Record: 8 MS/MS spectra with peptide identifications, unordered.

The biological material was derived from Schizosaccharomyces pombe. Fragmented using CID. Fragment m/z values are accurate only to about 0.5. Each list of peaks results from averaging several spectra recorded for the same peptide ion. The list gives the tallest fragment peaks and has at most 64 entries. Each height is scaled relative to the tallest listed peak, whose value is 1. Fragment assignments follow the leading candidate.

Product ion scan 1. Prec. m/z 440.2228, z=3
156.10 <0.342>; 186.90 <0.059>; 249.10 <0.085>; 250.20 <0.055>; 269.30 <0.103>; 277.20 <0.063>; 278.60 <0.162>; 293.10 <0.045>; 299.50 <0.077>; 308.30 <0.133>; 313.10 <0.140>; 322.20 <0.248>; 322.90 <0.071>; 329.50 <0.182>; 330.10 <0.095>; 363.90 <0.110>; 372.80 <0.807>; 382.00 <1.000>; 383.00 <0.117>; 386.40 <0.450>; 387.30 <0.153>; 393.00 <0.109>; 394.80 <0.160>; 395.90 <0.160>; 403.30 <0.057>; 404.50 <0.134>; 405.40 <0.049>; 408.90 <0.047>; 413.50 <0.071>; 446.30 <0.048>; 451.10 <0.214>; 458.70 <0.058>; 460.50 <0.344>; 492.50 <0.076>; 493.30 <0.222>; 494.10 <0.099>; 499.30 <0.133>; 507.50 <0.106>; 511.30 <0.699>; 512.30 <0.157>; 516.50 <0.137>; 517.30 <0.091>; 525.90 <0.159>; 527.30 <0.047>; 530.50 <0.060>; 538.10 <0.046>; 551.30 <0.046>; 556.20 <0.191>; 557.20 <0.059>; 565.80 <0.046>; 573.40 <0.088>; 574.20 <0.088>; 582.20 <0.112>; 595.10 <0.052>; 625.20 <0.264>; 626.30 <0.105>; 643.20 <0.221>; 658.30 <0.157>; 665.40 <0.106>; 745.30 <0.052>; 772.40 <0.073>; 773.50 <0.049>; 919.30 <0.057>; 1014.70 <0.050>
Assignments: 156.10 [y(1)], 269.30 [y(2)], 382.00 [y(3)], 511.30 [y(4)], 658.30 [y(5)], 329.50 [y(5)^2], 745.30 [y(6)], 372.80 [y(6)^2], 574.20 [b(5)], 525.90 [b(9)^2], 582.20 [b(10)^2], 493.30 [y(4)-H2O], 393.00 [y(7)-H2O^2], 249.10 [b(2)-H2O], 499.30 [b(4)-H2O], 278.60 [b(5)-H2O^2], 322.20 [b(6)-H2O^2], 395.90 [b(7)-H2O^2], 460.50 [b(8)-H2O^2], 573.40 [b(10)-H2O^2], 383.00 [y(3) M+1], 494.10 [y(4)-H2O M+1], 512.30 [y(4) M+1]
Ranked matches:
  EHHLGSFEIIH	very strong, 99%
Molecular formula: C60H87N17O17 | Intensity explained: 57% | Backbone bonds with an ion: 6 of 10

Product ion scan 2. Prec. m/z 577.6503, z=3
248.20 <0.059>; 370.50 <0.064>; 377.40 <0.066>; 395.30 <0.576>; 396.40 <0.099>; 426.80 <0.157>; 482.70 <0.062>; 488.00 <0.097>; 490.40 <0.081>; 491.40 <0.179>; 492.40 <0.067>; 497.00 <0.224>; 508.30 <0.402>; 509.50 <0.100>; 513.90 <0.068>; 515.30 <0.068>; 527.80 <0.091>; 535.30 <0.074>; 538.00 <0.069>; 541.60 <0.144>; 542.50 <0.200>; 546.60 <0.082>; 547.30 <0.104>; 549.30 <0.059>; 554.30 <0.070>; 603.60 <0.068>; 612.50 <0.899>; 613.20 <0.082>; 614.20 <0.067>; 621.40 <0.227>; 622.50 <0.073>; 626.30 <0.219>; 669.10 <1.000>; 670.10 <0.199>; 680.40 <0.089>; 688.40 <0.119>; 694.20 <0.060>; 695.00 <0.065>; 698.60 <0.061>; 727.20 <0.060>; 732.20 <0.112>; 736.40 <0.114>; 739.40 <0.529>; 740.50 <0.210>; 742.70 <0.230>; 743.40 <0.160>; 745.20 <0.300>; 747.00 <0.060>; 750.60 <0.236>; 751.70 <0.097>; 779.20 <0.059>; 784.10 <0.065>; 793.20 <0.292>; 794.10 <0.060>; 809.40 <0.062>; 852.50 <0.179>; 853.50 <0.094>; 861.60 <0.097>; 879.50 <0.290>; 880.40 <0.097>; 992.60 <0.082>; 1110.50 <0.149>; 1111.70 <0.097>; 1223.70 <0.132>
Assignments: 248.20 [y(2)], 395.30 [y(3)], 508.30 [y(4)], 621.40 [y(5)], 750.60 [y(6)], 879.50 [y(7)], 992.60 [y(8)], 497.00 [y(8)^2], 626.30 [b(5)], 739.40 [b(6)], 852.50 [b(7)], 426.80 [b(7)^2], 491.40 [b(8)^2], 1110.50 [b(9)], 1223.70 [b(10)], 612.50 [b(10)^2], 669.10 [b(11)^2], 742.70 [b(12)^2], 793.20 [b(13)^2], 490.40 [y(4)-H2O], 488.00 [y(8)-H2O^2], 784.10 [b(13)-H2O^2], 396.40 [y(3) M+1], 622.50 [y(5) M+1], 740.50 [b(6) M+1], 751.70 [y(6) M+1], 853.50 [b(7) M+1], 880.40 [y(7) M+1], 1111.70 [b(9) M+1]
Ranked matches:
  HLPDYLLEEIIFTK	very strong, 99%
Molecular formula: C83H127N17O23 | Intensity explained: 68% | Backbone bonds with an ion: 9 of 13

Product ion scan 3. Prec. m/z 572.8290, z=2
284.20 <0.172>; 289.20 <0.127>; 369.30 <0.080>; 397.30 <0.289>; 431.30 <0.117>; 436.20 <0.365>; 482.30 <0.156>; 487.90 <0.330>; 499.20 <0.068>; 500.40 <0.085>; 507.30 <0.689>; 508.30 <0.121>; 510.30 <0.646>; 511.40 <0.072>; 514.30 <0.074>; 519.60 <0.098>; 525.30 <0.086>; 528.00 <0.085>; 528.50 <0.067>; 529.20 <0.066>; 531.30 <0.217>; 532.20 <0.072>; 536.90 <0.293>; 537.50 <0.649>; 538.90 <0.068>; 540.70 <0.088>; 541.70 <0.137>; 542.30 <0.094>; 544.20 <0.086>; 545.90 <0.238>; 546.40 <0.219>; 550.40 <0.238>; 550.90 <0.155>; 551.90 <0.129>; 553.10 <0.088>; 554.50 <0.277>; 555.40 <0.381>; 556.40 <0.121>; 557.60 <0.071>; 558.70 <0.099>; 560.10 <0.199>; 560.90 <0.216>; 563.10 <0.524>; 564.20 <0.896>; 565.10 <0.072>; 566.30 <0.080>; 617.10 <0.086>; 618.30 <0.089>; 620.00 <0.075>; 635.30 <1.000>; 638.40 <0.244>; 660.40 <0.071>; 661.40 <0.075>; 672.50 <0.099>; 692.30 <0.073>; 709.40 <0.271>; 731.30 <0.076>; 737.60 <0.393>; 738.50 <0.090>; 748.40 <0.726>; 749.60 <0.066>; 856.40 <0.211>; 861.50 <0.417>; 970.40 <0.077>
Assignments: 289.20 [y(2)], 436.20 [y(3)], 507.30 [y(4)], 635.30 [y(5)], 748.40 [y(6)], 861.50 [y(7)], 431.30 [y(7)^2], 487.90 [y(8)^2], 284.20 [b(3)], 397.30 [b(4)], 510.30 [b(5)], 638.40 [b(6)], 709.40 [b(7)], 856.40 [b(8)], 970.40 [b(9)], 618.30 [y(5)-NH3], 731.30 [y(6)-NH3], 369.30 [a(4)], 564.20 [precursor-H2O^2], 508.30 [y(4) M+1], 511.40 [b(5) M+1], 749.60 [y(6) M+1]
Ranked matches:
  GIILLQAM[Oxidation]NR	very strong, 99%
Molecular formula: C49H89N15O14S | Intensity explained: 52% | Backbone bonds with an ion: 8 of 9

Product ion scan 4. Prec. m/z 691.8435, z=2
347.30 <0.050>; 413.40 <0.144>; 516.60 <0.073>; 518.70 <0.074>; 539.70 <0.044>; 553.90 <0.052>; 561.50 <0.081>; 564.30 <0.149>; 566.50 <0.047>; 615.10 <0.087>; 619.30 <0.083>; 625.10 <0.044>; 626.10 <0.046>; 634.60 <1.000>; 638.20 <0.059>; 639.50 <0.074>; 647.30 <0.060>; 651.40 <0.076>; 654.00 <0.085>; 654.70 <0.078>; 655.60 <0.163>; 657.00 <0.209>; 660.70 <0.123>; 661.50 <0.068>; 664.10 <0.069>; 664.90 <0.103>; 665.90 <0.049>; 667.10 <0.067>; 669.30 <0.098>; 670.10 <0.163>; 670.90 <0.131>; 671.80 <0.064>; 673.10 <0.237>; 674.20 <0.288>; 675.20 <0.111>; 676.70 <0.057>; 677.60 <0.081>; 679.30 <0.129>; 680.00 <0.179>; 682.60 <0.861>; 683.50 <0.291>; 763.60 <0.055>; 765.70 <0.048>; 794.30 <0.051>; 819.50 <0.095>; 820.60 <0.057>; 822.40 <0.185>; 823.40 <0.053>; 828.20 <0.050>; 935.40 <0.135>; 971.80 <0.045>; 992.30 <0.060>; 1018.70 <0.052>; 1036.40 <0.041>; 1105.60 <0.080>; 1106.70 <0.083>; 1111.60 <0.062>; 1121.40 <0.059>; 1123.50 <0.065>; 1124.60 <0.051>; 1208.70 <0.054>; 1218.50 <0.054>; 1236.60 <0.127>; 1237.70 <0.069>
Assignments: 347.30 [y(3)], 561.50 [y(5)], 819.50 [y(7)], 1111.60 [y(9)], 634.60 [y(10)^2], 564.30 [b(4)], 822.40 [b(6)], 935.40 [b(7)], 1036.40 [b(8)], 1123.50 [b(9)], 1236.60 [b(10)], 1105.60 [b(9)-H2O], 1208.70 [a(10)], 682.60 [precursor-H2O^2], 820.60 [y(7) M+1], 823.40 [b(6) M+1], 1124.60 [b(9) M+1], 1237.70 [b(10) M+1]
Ranked matches:
  DRYEEEITSLK	very strong, 99%
Molecular formula: C59H95N15O23 | Intensity explained: 42% | Backbone bonds with an ion: 8 of 10

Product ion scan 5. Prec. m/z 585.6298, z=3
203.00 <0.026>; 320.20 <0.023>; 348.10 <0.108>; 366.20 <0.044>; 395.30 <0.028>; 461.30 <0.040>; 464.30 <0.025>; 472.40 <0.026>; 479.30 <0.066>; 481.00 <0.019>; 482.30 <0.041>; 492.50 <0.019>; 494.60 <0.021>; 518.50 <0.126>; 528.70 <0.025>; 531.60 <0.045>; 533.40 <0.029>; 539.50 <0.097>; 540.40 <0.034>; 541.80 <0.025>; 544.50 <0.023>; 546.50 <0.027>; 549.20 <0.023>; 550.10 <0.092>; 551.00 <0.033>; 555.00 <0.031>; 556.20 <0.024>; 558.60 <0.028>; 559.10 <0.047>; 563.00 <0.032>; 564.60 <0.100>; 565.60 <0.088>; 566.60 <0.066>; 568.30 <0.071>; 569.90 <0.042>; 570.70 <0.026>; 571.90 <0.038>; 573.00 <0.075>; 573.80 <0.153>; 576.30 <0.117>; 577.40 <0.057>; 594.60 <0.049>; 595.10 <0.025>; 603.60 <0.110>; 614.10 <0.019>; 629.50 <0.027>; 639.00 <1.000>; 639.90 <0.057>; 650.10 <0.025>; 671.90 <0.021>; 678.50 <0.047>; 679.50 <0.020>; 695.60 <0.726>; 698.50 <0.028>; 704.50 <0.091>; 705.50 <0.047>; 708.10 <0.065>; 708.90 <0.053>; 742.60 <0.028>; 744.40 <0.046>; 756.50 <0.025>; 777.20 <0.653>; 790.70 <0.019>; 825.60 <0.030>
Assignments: 395.30 [y(3)], 825.60 [y(7)], 603.60 [y(10)^2], 639.00 [y(11)^2], 695.60 [y(12)^2], 777.20 [y(13)^2], 518.50 [y(13)^3], 203.00 [b(2)], 366.20 [b(3)], 479.30 [b(4)], 550.10 [b(5)], 348.10 [b(3)-H2O], 461.30 [b(4)-H2O], 539.50 [b(9)^2 or y(9)^2], 551.00 [b(5) M+1]
Ranked matches:
  DSYIAQDHFIAVFTK	very strong, 99%
Molecular formula: C82H119N19O24 | Intensity explained: 60% | Backbone bonds with an ion: 6 of 14

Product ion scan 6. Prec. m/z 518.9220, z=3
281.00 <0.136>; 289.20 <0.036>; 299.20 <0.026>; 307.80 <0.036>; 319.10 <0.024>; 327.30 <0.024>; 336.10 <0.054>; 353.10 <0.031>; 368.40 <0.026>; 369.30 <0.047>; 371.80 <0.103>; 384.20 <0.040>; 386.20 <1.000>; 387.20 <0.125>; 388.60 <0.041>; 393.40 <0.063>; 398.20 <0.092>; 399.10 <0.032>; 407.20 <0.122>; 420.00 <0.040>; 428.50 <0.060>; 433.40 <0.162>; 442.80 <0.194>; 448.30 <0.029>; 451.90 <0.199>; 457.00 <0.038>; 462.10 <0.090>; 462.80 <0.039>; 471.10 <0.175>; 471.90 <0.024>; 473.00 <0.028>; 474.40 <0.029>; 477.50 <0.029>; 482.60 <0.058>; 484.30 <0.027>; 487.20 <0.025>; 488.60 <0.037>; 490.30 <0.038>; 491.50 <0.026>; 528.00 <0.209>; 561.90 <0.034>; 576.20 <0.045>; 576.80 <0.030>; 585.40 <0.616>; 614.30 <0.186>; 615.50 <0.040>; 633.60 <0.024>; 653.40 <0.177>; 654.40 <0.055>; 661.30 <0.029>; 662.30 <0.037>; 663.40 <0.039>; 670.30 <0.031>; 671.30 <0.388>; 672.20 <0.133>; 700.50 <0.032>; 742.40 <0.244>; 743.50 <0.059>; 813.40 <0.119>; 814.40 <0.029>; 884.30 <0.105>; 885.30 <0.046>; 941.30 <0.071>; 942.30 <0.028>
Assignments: 289.20 [y(2)], 386.20 [y(3)], 614.30 [y(5)], 671.30 [y(6)], 742.40 [y(7)], 371.80 [y(7)^2], 451.90 [y(8)^2], 653.40 [b(6)], 813.40 [b(7)], 407.20 [b(7)^2], 884.30 [b(8)], 471.10 [b(9)^2], 528.00 [b(10)^2], 585.40 [b(11)^2], 398.20 [b(7)-H2O^2], 462.10 [b(9)-H2O^2], 442.80 [b(8)^2 or y(8)-H2O^2], 387.20 [y(3) M+1], 672.20 [y(6) M+1], 743.50 [y(7) M+1], 814.40 [b(7) M+1], 885.30 [b(8) M+1]
Ranked matches:
  GHLMTLC[Carbamidomethyl]AGLDPNR	very strong, 99%
Molecular formula: C64H107N21O20S2 | Intensity explained: 72% | Backbone bonds with an ion: 7 of 13

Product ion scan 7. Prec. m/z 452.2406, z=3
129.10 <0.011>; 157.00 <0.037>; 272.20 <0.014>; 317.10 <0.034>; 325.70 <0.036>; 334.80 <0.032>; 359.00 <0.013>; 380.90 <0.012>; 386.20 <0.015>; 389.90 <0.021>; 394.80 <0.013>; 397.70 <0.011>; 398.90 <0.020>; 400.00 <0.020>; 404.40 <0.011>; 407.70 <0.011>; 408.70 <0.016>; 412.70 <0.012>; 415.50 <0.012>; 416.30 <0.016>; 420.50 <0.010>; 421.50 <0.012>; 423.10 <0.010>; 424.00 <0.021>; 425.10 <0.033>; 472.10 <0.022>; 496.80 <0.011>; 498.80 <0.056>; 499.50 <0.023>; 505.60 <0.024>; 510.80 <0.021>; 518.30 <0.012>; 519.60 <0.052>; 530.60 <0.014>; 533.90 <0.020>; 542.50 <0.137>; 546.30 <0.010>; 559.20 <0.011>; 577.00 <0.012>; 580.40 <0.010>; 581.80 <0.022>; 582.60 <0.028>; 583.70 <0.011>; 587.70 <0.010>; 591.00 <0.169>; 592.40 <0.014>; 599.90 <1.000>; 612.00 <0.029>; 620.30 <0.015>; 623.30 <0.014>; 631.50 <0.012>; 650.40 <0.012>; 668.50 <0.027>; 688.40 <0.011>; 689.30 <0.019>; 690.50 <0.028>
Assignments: 317.10 [y(3)], 668.50 [y(6)], 334.80 [y(6)^2], 398.90 [y(7)^2], 498.80 [y(9)^2], 542.50 [y(10)^2], 599.90 [y(11)^2], 472.10 [b(5)], 519.60 [b(10)^2], 591.00 [b(12)^2 or y(11)-H2O^2]
Ranked matches:
  GVDSISQHTLAAR	very strong, 99%
Molecular formula: C56H95N19O20 | Intensity explained: 67% | Backbone bonds with an ion: 7 of 12

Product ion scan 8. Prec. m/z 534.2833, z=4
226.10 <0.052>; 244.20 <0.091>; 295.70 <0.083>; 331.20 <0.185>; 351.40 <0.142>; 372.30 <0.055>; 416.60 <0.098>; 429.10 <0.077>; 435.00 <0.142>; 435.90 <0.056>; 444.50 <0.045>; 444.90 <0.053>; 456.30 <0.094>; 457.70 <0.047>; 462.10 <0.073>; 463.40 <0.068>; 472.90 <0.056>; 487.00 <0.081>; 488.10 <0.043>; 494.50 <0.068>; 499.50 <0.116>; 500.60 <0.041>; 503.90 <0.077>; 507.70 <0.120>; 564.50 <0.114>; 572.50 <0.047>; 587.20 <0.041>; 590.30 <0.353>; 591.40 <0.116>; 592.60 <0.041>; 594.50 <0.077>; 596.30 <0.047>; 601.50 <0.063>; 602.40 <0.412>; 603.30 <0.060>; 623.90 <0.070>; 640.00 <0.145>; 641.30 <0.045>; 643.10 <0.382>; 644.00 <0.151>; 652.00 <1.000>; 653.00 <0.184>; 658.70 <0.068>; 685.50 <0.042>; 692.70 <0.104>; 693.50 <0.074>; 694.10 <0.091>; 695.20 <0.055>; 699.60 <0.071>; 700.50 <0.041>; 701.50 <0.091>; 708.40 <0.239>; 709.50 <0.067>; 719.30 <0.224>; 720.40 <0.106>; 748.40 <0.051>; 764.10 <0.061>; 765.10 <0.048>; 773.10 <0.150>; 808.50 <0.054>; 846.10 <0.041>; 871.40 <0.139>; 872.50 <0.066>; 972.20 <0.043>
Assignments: 244.20 [y(2)], 372.30 [y(3)], 590.30 [y(5)], 295.70 [y(5)^2], 719.30 [y(6)], 623.90 [y(11)^2], 692.70 [y(12)^2], 507.70 [y(13)^3], 846.10 [y(15)^2], 564.50 [y(15)^3], 602.40 [y(16)^3], 640.00 [y(17)^3], 331.20 [b(3)], 494.50 [b(9)^2], 594.50 [b(11)^2], 652.00 [b(12)^2], 435.00 [b(12)^3], 708.40 [b(13)^2], 773.10 [b(14)^2], 808.50 [b(15)^2], 226.10 [y(2)-H2O], 701.50 [y(6)-H2O], 643.10 [b(12)-H2O^2], 416.60 [y(11)^3 or y(7)^2], 591.40 [y(5) M+1], 720.40 [y(6) M+1]
Ranked matches:
  C[Carbamidomethyl]GILAVHHVAEDIEAFKPK	very strong, 99%
Molecular formula: C96H152N26O27S | Intensity explained: 63% | Backbone bonds with an ion: 14 of 18